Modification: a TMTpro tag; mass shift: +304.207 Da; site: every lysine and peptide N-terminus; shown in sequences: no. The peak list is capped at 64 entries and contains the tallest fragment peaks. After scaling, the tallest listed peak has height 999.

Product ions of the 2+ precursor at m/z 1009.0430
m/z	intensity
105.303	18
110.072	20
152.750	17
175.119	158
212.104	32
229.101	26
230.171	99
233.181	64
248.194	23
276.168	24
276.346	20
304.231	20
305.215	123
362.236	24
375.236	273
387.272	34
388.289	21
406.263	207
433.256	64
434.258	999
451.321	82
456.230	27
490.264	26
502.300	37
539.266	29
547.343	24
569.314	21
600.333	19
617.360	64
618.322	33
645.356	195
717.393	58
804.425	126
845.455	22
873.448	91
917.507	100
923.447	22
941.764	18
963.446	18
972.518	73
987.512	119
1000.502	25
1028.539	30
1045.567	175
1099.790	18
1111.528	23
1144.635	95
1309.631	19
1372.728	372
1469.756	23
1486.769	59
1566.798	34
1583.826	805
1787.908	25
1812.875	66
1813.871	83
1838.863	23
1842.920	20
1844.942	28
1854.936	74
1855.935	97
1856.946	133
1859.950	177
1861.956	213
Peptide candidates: {"EPNPMVQLSVQDVTR": "99%"}
PTMs: only the fixed ones
Elemental formula: C80[13C]7H146N22[15N]2O28S
Calculated monoisotopic mass: 2016.0635 Da
Mass error: +4.0 ppm
Explained intensity: 71%
Cleavages seen: 13 of 14
Source protein: Extended synaptotagmin-1 (Esyt1, Q3U7R1)
Protein's organism: Mus musculus
Observed mass: 2016.071 Da
Residues whose order the peaks leave open: P4-M5
Assigned peaks: y(1)+ (175.119); internal PN (212.104); internal PM (229.101); y(2)+ (276.168); cleaved tag (305.215); y(3)+ (375.236); a(1)+ (406.263); b(1)+ (434.258); internal PMVQ (456.230); y(4)+ (490.264); internal PNPMV (539.266); internal PMVQL (569.314); a(3)+ (617.360); y(5)+ (618.322); b(3)+ (645.356); y(6)+ (717.393); y(7)+ (804.425); a(5)+ (845.455); b(5)+ (873.448); y(8)+ (917.507); b(6)+ (972.518); y(9)-NH3+ (1028.539); y(9)+ (1045.567); y(10)+ (1144.635); y(12)+ (1372.728); y(13)-NH3+ (1469.756); y(13)+ (1486.769); y(14)-NH3+ (1566.798); y(14)+ (1583.826)

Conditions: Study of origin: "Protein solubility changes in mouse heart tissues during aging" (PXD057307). Sample: Mus musculus. Sample conditions: material: heart tissue; fraction: 31. The digestion used trypsin. Acquisition: HCD on Q Exactive HF.